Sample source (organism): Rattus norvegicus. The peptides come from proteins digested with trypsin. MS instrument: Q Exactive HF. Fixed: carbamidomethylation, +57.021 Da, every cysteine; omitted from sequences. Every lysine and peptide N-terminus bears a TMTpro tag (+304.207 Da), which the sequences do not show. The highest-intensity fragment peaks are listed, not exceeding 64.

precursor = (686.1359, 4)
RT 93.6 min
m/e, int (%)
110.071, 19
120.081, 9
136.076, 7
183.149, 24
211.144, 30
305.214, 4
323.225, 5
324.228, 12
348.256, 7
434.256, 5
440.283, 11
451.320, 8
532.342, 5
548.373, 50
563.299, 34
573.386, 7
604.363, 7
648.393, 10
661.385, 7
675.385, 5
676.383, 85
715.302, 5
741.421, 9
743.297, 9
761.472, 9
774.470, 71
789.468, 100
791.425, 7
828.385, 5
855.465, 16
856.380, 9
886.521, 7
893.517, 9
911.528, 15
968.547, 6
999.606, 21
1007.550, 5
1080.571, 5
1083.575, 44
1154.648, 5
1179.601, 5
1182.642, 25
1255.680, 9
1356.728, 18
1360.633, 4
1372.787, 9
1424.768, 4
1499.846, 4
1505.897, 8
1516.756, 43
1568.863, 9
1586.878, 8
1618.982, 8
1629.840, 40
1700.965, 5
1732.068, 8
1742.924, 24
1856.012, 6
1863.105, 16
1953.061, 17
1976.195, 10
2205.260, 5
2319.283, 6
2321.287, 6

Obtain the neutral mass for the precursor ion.
2740.514 Da [(m/z − 1.00728) × 4].

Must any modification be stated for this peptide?
Modifications to report: none.

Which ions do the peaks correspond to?
451.320 y1 +K
548.373 y2 +P
774.470 y4 +PE
911.528 y5 +H
1255.680 y8 +ACL
1356.728 y9 +T
1516.756 y10 +C
1629.840 y11 +L
1742.924 y12 +I
1856.012 y13 +L
1953.061 y14 +P
1154.648 y17^2 +ELI
434.256 b1 +E
563.299 b2 +E
676.383 b3 +L
789.468 b4 +I
886.521 b5 +P
999.606 b6 +L
893.517 y5-H2O
648.393 a3
761.472 a4
183.149 internal IP-CO
211.144 internal IP
324.228 internal LIP
110.071 immonium H
305.214 intact tag

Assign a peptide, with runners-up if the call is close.
EELIPLILCTACLHPEPK
Estimated confidence: 99%

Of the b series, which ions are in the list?
b1, b2, b3, b4, b5 and b6.